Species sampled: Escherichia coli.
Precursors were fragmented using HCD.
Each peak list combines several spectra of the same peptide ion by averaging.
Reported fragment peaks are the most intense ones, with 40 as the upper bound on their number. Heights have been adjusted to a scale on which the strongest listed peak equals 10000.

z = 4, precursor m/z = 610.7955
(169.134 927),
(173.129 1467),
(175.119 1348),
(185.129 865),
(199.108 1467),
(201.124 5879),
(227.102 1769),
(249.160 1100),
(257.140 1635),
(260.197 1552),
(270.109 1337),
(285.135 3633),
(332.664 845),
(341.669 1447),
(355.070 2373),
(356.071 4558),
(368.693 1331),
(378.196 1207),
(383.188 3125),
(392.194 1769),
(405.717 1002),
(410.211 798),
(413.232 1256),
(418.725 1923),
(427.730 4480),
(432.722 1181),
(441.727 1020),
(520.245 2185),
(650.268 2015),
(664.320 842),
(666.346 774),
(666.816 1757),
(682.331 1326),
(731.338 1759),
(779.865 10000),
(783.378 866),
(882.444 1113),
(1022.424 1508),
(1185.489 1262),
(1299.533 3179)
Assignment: HFKPGDTVPEMYRTDEYNIK (99%)
Molecular formula: C109H162N28O34S
Monoisotopic mass: 2439.1529 Da
Protein match: Nickel/cobalt homeostasis protein RcnB (rcnB, P64534)
Position in protein: 48-67
Protein's organism: Escherichia coli
Peak labels:
- 173.129: internal TV-CO
- 199.108: internal PE-CO
- 201.124: internal TV
- 227.102: internal PE
- 257.140: a2
- 260.197: y2
- 270.109: internal PGD
- 285.135: b2
- 332.664: b6-H2O++
- 341.669: b6++
- 383.188: b7-H2O++
- 392.194: b7++
- 413.232: b3
- 432.722: b8-H2O++
- 441.727: b8++
- 520.245: internal EYNI
- 664.320: b6-H2O
- 666.346: y5
- 666.816: y10++
- 682.331: b6
- 731.338: y11++
- 783.378: b7
- 882.444: b8